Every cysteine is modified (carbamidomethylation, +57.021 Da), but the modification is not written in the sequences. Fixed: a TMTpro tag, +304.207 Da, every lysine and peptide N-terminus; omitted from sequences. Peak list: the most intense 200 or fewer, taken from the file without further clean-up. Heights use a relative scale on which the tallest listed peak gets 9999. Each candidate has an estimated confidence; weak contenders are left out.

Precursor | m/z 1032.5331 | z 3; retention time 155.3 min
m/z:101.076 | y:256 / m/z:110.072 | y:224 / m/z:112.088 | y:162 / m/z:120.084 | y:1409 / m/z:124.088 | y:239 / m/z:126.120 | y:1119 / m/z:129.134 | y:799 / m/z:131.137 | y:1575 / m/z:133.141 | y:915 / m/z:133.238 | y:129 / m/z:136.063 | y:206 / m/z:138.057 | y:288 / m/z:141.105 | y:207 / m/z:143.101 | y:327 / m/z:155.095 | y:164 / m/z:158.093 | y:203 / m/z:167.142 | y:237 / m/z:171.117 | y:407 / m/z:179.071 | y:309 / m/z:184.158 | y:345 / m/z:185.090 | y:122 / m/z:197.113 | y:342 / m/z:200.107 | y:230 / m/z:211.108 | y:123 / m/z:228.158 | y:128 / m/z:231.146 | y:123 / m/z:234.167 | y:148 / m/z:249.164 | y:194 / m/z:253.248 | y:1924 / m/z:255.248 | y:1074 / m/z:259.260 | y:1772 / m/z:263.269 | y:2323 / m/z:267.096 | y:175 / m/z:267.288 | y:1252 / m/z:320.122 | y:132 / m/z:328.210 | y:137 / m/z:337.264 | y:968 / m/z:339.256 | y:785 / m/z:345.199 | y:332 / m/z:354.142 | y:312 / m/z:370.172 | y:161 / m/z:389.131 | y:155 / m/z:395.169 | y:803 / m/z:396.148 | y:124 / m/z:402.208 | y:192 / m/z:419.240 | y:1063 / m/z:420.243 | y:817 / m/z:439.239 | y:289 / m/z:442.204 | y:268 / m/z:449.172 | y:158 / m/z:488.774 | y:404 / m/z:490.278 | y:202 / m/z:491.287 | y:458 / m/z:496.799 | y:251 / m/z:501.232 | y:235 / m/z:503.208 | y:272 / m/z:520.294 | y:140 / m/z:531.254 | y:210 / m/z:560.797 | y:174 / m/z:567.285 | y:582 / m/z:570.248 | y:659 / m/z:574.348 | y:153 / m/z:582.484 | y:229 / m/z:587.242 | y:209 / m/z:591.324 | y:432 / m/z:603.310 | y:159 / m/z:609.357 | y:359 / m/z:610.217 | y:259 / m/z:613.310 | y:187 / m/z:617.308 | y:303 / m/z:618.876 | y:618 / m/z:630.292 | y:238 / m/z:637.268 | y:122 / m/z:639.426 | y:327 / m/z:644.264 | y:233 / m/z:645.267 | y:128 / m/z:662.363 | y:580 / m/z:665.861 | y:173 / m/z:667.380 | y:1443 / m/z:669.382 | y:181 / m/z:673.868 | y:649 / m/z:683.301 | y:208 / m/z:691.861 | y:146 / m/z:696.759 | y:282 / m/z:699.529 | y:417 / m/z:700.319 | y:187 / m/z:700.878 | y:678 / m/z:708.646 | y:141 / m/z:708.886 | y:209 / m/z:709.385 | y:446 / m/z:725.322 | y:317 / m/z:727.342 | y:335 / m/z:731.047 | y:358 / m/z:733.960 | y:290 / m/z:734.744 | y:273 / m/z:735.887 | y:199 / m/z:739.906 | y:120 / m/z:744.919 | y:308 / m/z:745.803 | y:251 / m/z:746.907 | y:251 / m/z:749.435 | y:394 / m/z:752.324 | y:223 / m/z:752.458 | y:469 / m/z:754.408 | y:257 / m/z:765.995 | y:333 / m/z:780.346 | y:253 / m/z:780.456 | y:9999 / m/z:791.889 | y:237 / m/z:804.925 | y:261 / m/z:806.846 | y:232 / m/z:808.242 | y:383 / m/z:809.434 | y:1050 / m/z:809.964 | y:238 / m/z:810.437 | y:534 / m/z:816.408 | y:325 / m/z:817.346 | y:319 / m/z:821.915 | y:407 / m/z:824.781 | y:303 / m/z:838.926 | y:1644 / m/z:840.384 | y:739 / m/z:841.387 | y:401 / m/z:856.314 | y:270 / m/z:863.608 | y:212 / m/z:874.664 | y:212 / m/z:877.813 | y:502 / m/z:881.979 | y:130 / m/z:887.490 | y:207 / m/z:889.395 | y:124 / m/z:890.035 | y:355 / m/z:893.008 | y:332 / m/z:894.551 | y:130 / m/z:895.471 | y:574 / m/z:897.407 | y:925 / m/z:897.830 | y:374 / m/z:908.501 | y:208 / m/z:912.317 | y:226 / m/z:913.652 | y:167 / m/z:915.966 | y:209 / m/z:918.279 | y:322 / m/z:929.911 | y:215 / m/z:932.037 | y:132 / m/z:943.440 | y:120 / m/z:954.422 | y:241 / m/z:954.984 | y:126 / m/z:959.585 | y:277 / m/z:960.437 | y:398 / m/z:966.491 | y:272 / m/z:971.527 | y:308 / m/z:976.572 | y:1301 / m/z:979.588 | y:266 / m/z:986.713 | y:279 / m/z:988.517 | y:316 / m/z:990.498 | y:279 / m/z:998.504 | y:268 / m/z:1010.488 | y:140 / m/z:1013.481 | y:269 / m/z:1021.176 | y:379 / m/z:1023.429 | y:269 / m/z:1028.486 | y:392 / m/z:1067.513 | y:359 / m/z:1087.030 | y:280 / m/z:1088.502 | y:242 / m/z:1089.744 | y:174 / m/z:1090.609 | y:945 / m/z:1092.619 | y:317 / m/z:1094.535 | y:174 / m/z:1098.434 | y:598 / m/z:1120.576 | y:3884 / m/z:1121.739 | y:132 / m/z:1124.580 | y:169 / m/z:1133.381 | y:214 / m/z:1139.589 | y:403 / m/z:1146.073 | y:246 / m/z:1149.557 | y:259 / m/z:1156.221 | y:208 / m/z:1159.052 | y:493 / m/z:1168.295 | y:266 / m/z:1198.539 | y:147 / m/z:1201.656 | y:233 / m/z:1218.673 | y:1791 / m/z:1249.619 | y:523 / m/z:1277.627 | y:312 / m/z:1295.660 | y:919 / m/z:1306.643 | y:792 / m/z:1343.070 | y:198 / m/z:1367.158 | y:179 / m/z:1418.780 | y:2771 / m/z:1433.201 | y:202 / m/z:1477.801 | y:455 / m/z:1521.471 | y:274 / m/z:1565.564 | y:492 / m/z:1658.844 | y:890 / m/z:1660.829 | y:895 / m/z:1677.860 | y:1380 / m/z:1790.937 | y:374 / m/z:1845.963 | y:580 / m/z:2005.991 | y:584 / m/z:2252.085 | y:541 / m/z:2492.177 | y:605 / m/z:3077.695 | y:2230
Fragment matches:
| m/z | ion |
|---|---|
| 419.240 | y3 +PFR |
| 490.278 | y4 +A |
| 591.324 | y5 +T |
| 662.363 | y6 +A |
| 809.434 | y7 +F |
| 908.501 | y8 +V |
| 1120.576 | y10 +PD |
| 560.797 | y10++ |
| 1249.619 | y11 +E |
| 1306.643 | y12 +G |
| 2005.991 | y19 |
| 520.294 | b2 +SQ |
| 667.380 | b3 +F |
| 780.456 | b4 +L |
| 976.572 | b6 +PV |
| 1090.609 | b7 +N |
| 1218.673 | b8 +Q |
| 158.093 | y1-NH3 |
| 402.208 | y3-NH3 |
| 1149.557 | y22-H2O++ |
| 1201.656 | b8-NH3 |
| 1658.844 | b13-H2O |
| 752.458 | a4 |
| 442.204 | internal NQQA |
| 567.285 | internal PVNQQ |
| 112.088 | immonium R-NH3 |
| 126.120 | reporter |
| 129.134 | reporter |
| 131.137 | reporter |
| 133.141 | reporter |
| 810.437 | y7 iso1 |
Candidates, best first:
* SQFLPVNQQASDGLGEPDVFATAPFR - good
Modified residues: only the fixed ones | Chemical formula: C133[13C]7H212N34[15N]2O43 | Error: +2.9 ppm | Precursor neutral mass: 3094.577 Da | Order taken from the database: S1-Q2, P5-V6, Q9-L14, P17-D18, P24-R26

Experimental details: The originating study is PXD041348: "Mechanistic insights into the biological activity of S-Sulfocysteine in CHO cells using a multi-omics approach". Origin (species): Cricetulus griseus. Conditions of this sample: run type: fraction series; strain: CHO-K1 GS; material: cells; extract: tryptic peptides, high pH reversed-phase fraction; fraction: fraction 3. The digesting enzyme was trypsin. MS used: timsTOF Pro.